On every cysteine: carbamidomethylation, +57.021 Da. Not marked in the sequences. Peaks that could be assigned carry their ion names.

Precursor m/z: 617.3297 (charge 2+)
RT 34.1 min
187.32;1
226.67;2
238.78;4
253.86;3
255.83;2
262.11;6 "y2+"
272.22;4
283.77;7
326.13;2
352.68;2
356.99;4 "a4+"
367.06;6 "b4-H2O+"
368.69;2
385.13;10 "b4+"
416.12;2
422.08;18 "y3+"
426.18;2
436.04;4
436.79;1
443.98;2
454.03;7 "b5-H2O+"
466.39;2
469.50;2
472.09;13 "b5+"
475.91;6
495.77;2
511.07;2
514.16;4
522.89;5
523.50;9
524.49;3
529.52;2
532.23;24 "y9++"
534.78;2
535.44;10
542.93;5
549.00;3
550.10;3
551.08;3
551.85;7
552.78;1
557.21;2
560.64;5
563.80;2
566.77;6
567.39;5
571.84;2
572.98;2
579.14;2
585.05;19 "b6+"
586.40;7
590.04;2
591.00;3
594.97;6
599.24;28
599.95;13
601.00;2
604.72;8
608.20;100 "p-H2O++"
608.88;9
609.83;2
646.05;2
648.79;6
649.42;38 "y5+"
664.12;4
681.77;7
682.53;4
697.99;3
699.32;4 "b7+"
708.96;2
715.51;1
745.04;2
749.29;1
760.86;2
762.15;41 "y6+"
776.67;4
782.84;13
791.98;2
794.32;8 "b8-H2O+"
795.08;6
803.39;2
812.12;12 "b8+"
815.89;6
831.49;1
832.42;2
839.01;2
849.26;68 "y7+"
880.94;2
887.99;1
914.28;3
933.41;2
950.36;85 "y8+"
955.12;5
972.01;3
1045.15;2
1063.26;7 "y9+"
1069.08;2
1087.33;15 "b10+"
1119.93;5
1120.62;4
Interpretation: LGLTSLNLCDK
How sure: high, 99%
Formula: C52H92N14O18S
Error: +1.1 ppm
Explained intensity: 60%
Backbone bonds with an ion: 9 of 10
From protein: Aminotransferase (Amuc_1589, B2ULM2)
Protein positions: 332-342
Observed mass: 1232.645 Da
Order taken from the database: L1-G2

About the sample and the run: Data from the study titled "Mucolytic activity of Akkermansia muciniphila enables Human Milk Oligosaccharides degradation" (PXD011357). Biological source: Akkermansia muciniphila ATCC BAA-835. The sample: strain: Muc T (ATCC BAA-835); material: cells; genotype: wild type; medium: basal medium with 0.5% purified mucin; time: 15 h. Protease: trypsin. Instrument = LTQ Orbitrap; fragmentation = CID. Low-resolution MS/MS; allow 0.5 m/z on fragment masses.